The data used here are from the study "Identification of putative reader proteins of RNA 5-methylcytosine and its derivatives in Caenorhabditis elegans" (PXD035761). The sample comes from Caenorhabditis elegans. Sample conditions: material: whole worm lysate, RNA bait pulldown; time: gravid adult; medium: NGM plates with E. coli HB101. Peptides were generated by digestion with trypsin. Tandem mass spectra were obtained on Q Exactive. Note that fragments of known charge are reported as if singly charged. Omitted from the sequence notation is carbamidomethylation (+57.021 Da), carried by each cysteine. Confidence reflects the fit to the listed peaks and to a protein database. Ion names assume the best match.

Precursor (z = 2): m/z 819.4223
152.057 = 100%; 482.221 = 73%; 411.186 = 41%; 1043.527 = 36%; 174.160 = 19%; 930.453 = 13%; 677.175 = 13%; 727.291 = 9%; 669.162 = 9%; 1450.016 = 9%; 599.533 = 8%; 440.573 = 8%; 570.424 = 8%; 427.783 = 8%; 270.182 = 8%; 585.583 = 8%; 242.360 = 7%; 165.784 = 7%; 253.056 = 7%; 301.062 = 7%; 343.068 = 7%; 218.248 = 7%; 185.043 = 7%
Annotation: {"y8": 930.453, "y9": 1043.527, "b4": 411.186, "b5": 482.221}
Rank 1: [-17.0265]-QAIDALIEESSTIHK (0.90)
Molecular formula: C71H116N18O26
Monoisotopic mass: 1636.8308 Da
Explained intensity: 39%
Bonds covered: 4 of 14
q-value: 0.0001
Neutral mass: 1636.830 Da
Order taken from the database: Q1-D4, E8-K15